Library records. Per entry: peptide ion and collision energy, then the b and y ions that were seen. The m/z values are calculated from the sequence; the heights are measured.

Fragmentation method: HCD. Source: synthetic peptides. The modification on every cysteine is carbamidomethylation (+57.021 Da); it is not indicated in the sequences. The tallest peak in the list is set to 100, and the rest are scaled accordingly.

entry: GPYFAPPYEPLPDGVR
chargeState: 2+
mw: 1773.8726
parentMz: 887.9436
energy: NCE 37
mz_array: [155.081,175.119,274.187,318.145,331.209,446.236,465.213,536.250,543.289,571.796,620.322,633.303,656.373,753.425,882.468,1022.462,1045.531,1142.584,1239.637,1310.674,1457.742,1620.806]
intensity_array: [43,15,1,33,100,1,5,4,19,7,35,1,2,72,10,1,13,30,88,13,4,2]
annotation: ["b2","y1","y2","b3","y3","y4","b4","b5","y5","y10(2+)","y11(2+)","b6","y6","y7","y8","b9","y9","y10","y11","y12","y13","y14"]

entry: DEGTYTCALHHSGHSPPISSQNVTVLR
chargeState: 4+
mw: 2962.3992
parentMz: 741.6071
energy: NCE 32
mz_array: [175.119,245.077,288.203,302.098,387.271,403.146,488.319,584.246,587.388,607.349,643.267,655.875,701.430,800.073,827.339,829.489,875.866,888.110,907.117,908.477,916.521,977.006,980.934,1003.553,1067.966,1116.637,1131.995,1149.082,1189.017,1199.606,1213.690,1285.527,1310.743,1397.775]
intensity_array: [24,76,12,21,18,16,100,4,37,7,3,92,73,3,8,16,4,3,12,3,17,9,10,43,5,8,4,4,8,4,25,3,18,6]
annotation: ["y1","b2","y2","b3","y3","b4","y4","b16(3+)","y5","y11(2+)","b11(2+)","y12(2+)","y6","y22(3+)","b15(2+)","y7","b16(2+)","y24(3+)","y25(3+)","y17(2+)","y8","y18(2+)","b18(2+)","y9","b20(2+)","y10","b21(2+)","y21(2+)","b22(2+)","y22(2+)","y11","b11","y12","y13"]

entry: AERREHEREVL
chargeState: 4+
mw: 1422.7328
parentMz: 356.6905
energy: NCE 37
mz_array: [132.102,201.087,257.148,260.468,321.670,355.516,390.199,398.531,454.720,532.771,597.292]
intensity_array: [32,4,9,6,15,100,35,37,20,5,7]
annotation: ["y1","b2","b4(2+)","b6(3+)","b5(2+)","b8(3+)","b6(2+)","b9(3+)","b7(2+)","b8(2+)","b9(2+)"]

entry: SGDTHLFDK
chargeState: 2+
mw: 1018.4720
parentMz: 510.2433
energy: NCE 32
mz_array: [145.061,147.113,260.088,262.140,330.179,361.135,380.703,409.208,437.190,438.217,466.727,498.194,522.292,611.278,659.351,758.347,760.399,873.374,875.426,932.447]
intensity_array: [67,100,61,88,28,17,71,90,2,44,94,68,89,77,72,29,47,58,44,26]
annotation: ["b2","y1","b3","y2","y5(2+)","b4","y6(2+)","y3","b8(2+)","y7(2+)","y8(2+)","b5","y4","b6","y5","b7","y6","b8","y7","y8"]

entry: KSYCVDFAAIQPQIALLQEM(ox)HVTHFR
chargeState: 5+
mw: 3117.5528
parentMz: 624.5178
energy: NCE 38
mz_array: [175.119,216.134,270.118,319.652,322.187,377.165,379.198,398.714,450.700,459.246,472.232,486.218,521.737,536.753,539.228,560.294,600.783,612.658,638.297,642.308,657.325,659.362,713.867,749.385,753.324,796.421,805.927,811.406,869.956,900.392,918.483,943.457,971.429,1042.466,1072.499,1155.550,1200.558,1283.609,1313.642,1426.726,1497.763]
intensity_array: [39,7,4,2,31,6,11,12,3,36,10,5,2,7,42,100,12,6,20,3,28,40,16,27,76,36,15,3,4,28,16,10,17,27,11,7,13,4,10,4,4]
annotation: ["y1","b2","b4(2+)","b5(2+)","y2","b6(2+)","b3","y6(2+)","b7(2+)","y3","y7(2+)","b8(2+)","b9(2+)","y8(2+)","b4","y4","y9(2+)","y15(3+)","b5","b11(2+)","y10(2+)","y5","y11(2+)","y12(2+)","b6","y6","y13(2+)","b14(2+)","y14(2+)","b7","y15(2+)","y7","b8","b9","y8","b10","y9","b11","y10","y11","y12"]

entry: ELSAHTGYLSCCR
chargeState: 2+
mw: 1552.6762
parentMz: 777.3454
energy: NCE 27
mz_array: [243.134,495.180,538.262,577.247,582.212,612.766,639.310,656.282,695.296,712.824,858.360,859.394,915.381,972.479,1016.429,1153.488,1311.557]
intensity_array: [6,8,30,59,25,19,14,44,23,14,15,12,62,9,100,36,11]
annotation: ["b2","y3","b5","y9(2+)","y4","y10(2+)","b6","y11(2+)","y5","y12(2+)","y6","b8","y7","b9","y8","y9","y11"]

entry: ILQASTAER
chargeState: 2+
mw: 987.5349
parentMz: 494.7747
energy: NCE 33
mz_array: [175.119,227.175,282.143,355.234,375.199,476.246,563.278,634.315,762.374,875.458]
intensity_array: [52,27,7,12,8,17,37,77,100,20]
annotation: ["y1","b2","y5(2+)","b3","y3","y4","y5","y6","y7","y8"]

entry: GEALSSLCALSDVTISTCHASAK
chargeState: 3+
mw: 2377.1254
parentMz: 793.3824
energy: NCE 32
mz_array: [147.113,187.071,218.150,258.108,305.182,371.193,376.219,431.198,458.225,487.740,513.278,538.264,587.798,658.341,673.309,688.827,745.369,774.356,780.888,860.903,861.388,889.408,917.445,960.961,974.472,1002.492,1004.477,1061.019,1075.520,1174.589,1289.615,1376.647,1489.732,1560.769,1720.799]
intensity_array: [8,66,7,100,13,10,9,4,6,4,11,5,2,3,9,9,8,15,9,22,71,3,8,9,23,4,19,3,46,15,16,38,12,7,3]
annotation: ["y1","b2","y2","b3","y3","b4","y4","y8(2+)","b5","y9(2+)","y5","y10(2+)","y11(2+)","b7","y6","y13(2+)","y14(2+)","y7","y15(2+)","y16(2+)","y8","b9","y17(2+)","y18(2+)","y9","b10","y19(2+)","y20(2+)","y10","y11","y12","y13","y14","y15","y16"]

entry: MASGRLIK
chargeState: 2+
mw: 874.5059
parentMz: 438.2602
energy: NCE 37
mz_array: [147.113,203.085,260.197,372.740,503.239,586.404,673.436,744.473]
intensity_array: [87,19,5,10,18,18,98,100]
annotation: ["y1","b2","y2","y7(2+)","b5","y5","y6","y7"]

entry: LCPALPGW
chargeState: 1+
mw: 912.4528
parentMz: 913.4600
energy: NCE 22
mz_array: [205.097,262.119,274.122,359.171,371.175,442.212,472.255,555.296,640.345,652.349,709.370,800.376]
intensity_array: [1,1,6,30,1,16,6,100,34,3,3,1]
annotation: ["y1","y2","b2","y3","b3","b4","y4","b5","y6","b6","b7","y7"]

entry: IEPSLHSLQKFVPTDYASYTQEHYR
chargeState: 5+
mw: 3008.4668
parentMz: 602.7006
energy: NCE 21
mz_array: [175.119,243.134,338.182,385.512,417.199,460.594,498.730,542.246,544.243,577.765,659.297,716.810,732.342,749.367,778.378,815.860,846.951]
intensity_array: [2,100,2,2,5,2,6,18,27,16,10,9,8,4,7,43,5]
annotation: ["y1","b2","y2","y9(3+)","y6(2+)","b12(3+)","y7(2+)","y8(2+)","y13(3+)","y9(2+)","y10(2+)","y11(2+)","y5","y18(3+)","y19(3+)","y13(2+)","b15(2+)"]

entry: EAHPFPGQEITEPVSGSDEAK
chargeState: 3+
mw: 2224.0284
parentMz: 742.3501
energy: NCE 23
mz_array: [147.113,201.087,218.150,338.146,347.193,368.674,396.690,432.704,435.199,445.217,462.219,497.225,509.738,549.251,553.767,560.262,582.267,604.291,606.273,616.804,668.812,679.320,681.325,693.305,717.338,736.341,766.873,792.373,810.389,822.392,864.400,882.415,889.426,944.452,993.442,1004.450,1018.469,1106.526,1119.516,1207.574,1232.600,1336.617,1361.643]
intensity_array: [1,1,2,4,1,1,1,5,1,52,1,25,3,2,12,3,9,19,11,2,12,1,1,21,2,6,2,5,1,2,9,1,100,1,30,1,13,11,25,4,2,12,1]
annotation: ["y1","b2","y2","b3","y3","b7(2+)","y8(2+)","b8(2+)","b4","y9(2+)","y4","b9(2+)","y10(2+)","y5","b10(2+)","y11(2+)","b5","b11(2+)","y6","y12(2+)","b12(2+)","b6","y13(2+)","y7","b13(2+)","b7","b14(2+)","y8","b15(2+)","y16(2+)","b8","b17(2+)","y9","y18(2+)","b9","b19(2+)","y10","b10","y11","b11","y12","b12","y13"]

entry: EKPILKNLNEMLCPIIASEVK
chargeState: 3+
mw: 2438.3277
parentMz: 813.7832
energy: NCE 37
mz_array: [147.113,246.181,258.145,375.224,428.761,462.256,468.282,508.776,533.293,646.377,655.860,709.461,712.403,759.461,792.418,856.514,1016.544,1129.629,1179.673,1260.669,1310.714,1389.712,1503.755,1730.882]
intensity_array: [27,40,17,8,11,42,3,4,71,59,4,3,8,14,4,100,35,13,4,6,4,4,4,4]
annotation: ["y1","y2","b2","y3","y8(2+)","y4","b4","y9(2+)","y5","y6","b11(2+)","b6","b12(2+)","y7","b13(2+)","y8","y9","y10","b10","y11","b11","y12","y13","y15"]